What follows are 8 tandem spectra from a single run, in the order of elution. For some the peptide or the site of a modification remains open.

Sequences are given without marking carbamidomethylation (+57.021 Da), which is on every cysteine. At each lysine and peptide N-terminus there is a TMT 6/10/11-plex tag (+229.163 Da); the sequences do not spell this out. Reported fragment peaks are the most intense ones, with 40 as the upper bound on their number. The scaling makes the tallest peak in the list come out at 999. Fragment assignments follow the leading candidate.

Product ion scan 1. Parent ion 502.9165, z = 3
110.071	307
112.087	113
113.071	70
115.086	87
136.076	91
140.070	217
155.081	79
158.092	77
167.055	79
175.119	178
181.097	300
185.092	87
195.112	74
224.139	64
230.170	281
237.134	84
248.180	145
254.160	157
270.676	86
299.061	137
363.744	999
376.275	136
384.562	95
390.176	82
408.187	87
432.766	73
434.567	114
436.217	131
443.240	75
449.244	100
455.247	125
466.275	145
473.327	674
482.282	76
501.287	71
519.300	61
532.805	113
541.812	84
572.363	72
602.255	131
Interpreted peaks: -
Call: no peptide assigned

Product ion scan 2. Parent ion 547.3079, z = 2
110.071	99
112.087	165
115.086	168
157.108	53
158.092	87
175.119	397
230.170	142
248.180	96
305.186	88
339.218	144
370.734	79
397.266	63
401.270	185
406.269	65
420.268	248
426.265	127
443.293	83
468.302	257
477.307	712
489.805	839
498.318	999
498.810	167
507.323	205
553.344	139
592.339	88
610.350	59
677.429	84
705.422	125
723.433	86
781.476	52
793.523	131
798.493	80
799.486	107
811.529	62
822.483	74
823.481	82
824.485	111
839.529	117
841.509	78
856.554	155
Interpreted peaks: y1 +R (175.119), b2 +GR (443.293), y1-H2O (157.108), y1-NH3 (158.092), y5-H3PO4 (553.344), b2-NH3 (426.265), b4-H3PO4++ (305.186), precursor-H3PO4++ (498.318), imm. R-NH3 (112.087), whole tag (230.170)
Call: GRPS[+79.9663]LVR
Certainty: favoured, 70%
Other candidates: none of these - outside chance, 30%

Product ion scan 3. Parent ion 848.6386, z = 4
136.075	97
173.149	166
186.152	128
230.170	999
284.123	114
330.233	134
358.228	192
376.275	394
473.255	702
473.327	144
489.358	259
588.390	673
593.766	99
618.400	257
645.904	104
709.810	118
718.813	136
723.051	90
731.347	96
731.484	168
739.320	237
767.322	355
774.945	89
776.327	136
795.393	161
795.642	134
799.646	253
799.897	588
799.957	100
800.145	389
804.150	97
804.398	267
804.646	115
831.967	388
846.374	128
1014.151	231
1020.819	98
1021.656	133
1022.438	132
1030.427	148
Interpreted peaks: -
Call: unassigned

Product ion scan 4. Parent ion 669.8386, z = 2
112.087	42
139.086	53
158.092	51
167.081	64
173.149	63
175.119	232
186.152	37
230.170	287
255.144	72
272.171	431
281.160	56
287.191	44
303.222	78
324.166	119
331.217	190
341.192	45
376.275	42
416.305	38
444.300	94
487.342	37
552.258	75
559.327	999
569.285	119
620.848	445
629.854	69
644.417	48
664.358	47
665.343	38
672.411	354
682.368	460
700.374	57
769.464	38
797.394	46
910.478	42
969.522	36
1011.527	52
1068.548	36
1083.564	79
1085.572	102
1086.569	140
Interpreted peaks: -
Call: unassigned

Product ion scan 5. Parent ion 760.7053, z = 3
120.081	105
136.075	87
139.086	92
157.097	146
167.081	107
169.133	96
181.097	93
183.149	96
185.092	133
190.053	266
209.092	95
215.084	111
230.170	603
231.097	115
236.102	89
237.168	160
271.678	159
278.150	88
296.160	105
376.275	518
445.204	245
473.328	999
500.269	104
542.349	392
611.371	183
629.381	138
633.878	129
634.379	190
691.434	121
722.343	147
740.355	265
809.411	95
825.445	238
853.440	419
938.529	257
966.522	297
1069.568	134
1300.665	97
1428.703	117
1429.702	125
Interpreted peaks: -
Call: no confident match

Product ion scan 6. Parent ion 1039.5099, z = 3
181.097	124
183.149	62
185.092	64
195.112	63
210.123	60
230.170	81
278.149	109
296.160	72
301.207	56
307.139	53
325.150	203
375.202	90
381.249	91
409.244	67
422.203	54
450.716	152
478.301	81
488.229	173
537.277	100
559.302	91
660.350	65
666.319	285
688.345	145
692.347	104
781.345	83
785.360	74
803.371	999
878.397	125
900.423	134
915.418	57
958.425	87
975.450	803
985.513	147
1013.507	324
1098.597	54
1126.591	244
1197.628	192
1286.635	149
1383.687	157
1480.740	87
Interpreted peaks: -
Call: unassigned

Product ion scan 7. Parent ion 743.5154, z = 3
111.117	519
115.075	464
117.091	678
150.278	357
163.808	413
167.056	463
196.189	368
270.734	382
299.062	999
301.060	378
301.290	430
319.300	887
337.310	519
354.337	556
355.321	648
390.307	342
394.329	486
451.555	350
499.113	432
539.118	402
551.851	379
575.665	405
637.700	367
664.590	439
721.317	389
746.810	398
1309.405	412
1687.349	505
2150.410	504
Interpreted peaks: -
Call: not identified

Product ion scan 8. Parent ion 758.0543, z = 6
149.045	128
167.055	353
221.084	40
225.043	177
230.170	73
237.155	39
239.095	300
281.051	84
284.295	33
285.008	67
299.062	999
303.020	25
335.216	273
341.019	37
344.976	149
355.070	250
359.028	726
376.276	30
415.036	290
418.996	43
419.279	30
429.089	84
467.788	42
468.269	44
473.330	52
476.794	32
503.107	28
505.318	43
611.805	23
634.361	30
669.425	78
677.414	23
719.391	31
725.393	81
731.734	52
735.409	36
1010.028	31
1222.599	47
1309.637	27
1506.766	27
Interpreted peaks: -
Call: not identified

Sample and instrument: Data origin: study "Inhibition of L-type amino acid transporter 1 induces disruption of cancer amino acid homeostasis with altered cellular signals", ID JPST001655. The sample was prepared from Homo sapiens. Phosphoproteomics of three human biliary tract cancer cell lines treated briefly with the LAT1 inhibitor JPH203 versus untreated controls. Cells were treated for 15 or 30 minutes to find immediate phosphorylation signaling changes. Recorded for this sample: material: biliary tract cancer cells; strain: KKU-100; time: 15 min; extract: Fe(III)-IMAC phosphopeptide enrichment. Protein digestion was performed with trypsin. These spectra were measured on Q Exactive.